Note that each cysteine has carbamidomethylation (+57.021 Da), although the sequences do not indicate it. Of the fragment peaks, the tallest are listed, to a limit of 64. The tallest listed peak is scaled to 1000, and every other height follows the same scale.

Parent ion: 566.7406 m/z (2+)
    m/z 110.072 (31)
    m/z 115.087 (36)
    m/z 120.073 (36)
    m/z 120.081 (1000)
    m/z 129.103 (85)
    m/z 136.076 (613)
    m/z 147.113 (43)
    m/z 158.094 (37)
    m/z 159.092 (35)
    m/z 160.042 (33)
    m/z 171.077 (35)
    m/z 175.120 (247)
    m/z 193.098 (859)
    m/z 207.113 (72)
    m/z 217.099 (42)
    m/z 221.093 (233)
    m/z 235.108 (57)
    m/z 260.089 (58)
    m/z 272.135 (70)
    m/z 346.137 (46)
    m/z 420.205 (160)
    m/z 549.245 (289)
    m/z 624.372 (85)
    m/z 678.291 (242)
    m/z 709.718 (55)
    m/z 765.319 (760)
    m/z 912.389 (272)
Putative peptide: GYFSEEMNR - confident, 99%
Molecular formula: C48H69N13O17S
Calculated monoisotopic mass: 1131.4655 Da
Precursor mass error: +1.0 ppm
Matched intensity: 90%
Cleavages seen: 6 of 8
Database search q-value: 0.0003
From protein: Plectin (PLEC, Q15149)
Position in protein: 3629-3637
Species: Homo sapiens
Interpreted peaks: 175.120 -> y1+; 420.205 -> y3+; 549.245 -> y4+; 678.291 -> y5+; 765.319 -> y6+; 912.389 -> y7+; 221.093 -> b2+; 158.094 -> y1-NH3+; 272.135 -> y2-NH3+; 193.098 -> a2+; 207.113 -> int FS-CO; 217.099 -> int FS-H2O; 235.108 -> int FS; 120.081 -> F immonium; 136.076 -> Y immonium

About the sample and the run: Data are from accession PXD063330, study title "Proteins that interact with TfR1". The sample derives from Homo sapiens. Recorded for this sample: material: cell lysate immunoprecipitate; genotype: stable Flag-TfR1 expression; treatment: anti-Flag pull-down (bait Flag-TfR1); extract: anti-Flag immunoprecipitation, gel-excised tryptic digest. The peptides result from digestion with trypsin. Acquisition details: instrument Q Exactive, fragmentation HCD.